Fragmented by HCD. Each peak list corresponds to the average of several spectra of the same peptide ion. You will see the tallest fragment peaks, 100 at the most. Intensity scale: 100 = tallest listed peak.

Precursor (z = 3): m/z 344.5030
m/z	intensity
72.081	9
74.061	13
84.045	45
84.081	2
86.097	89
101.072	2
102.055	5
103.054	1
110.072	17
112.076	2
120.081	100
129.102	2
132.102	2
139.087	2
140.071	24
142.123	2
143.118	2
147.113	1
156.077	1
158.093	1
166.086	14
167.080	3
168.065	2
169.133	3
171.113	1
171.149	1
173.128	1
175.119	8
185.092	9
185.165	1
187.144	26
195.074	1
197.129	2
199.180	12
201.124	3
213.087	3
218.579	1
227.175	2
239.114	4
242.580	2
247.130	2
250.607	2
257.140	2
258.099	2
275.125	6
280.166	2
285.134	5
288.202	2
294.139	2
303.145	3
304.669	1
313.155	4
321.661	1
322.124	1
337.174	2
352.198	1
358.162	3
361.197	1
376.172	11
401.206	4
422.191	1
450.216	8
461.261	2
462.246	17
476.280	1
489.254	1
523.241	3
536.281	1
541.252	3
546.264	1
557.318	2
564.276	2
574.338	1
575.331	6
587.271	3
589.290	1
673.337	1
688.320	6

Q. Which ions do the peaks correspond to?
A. imm T at 74.061; imm E-H2O at 84.045; imm L/I at 86.097; a1 at 102.055; imm H at 110.072; imm F at 120.081; y1 at 166.086; b2-H2O at 213.087; internal TH at 239.114; internal HH-CO at 247.130; internal HF-CO at 257.140; internal HH at 275.125; internal HF at 285.134; y4²⁺ at 294.139; y2 at 313.155; internal ITH at 352.198; internal THH-H2O at 358.162; internal THH at 376.172; y6²⁺ at 401.206; internal HHF at 422.191; y3 at 450.216; internal ITHH at 489.254; internal THHF at 523.241; b5-H2O at 564.276; y4 at 587.271; y5 at 688.320

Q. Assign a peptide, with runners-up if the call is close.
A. ETITHHFF
Confidence: 99%

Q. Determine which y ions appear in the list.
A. y1, y2, y3, y4, y5 and y6.

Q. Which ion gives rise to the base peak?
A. The ion at m/z 120.081 is imm F, corresponding to the immonium ion of phenylalanine.

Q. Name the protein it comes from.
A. Prophage lipoprotein Bor homolog (borD, P77330), residues 35 to 42.

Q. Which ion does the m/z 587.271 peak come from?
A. The peak at m/z 587.271 belongs to y4, i.e. the last 4 residues (HHFF), charge 1+.